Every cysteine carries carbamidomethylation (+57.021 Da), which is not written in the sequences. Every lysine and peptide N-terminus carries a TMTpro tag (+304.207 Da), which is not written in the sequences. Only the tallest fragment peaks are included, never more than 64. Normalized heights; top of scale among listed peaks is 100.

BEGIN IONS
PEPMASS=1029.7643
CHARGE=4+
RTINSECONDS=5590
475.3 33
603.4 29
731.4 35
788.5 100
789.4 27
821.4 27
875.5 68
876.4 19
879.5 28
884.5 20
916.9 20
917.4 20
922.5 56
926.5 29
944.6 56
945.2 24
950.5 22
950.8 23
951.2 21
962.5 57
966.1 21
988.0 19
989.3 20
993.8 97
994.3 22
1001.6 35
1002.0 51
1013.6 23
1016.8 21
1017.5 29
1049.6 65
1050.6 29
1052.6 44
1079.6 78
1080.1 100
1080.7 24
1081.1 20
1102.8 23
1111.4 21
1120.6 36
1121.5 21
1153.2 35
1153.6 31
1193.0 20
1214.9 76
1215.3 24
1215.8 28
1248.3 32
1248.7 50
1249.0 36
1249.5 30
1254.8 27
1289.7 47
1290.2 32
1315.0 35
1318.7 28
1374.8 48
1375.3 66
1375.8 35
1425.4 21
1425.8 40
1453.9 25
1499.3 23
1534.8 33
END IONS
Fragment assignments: 475.3 = y4; 603.4 = y5 +Q; 731.4 = y6 +Q; 788.5 = y7 +G; 875.5 = y8 +S; 962.5 = y9 +S; 1049.6 = y10 +S; 1120.6 = y11 +A; 821.4 = b5; 922.5 = b6 +T; 884.5 = b12^2; 966.1 = b13^2 +Y; 1079.6 = b16^2 +AGV; 1153.2 = b17^2 +F; 1289.7 = b20^2 +SDA; 1374.8 = b22^2 +GL; 1425.4 = b23^2 +T; 1001.6 = b14^2 or b7-H2O; 789.4 = y7 M+1; 876.4 = y8 M+1; 1050.6 = y10 M+1; 1121.5 = y11 M+1
Proposed sequence: ADIGCTPGSGKDYAGVFSDAGLTFASSSGQQTAQR, 99%
PTMs: only the fixed ones
Formula: C163[13C]14H277N45[15N]4O61S
Mass error: +3.1 ppm
Explained intensity: 39%
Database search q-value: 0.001
Neutral mass: 4115.028 Da

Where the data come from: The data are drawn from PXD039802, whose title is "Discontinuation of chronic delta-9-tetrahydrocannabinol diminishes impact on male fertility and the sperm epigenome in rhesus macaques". Organism of origin: Macaca mulatta. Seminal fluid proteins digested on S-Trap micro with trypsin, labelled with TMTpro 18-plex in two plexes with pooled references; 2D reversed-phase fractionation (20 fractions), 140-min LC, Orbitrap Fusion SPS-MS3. The protein sample was treated with trypsin for digestion. The mass spectrometer used for acquisition was Orbitrap Fusion. The fragment scans are low resolution (about ±0.5 m/z).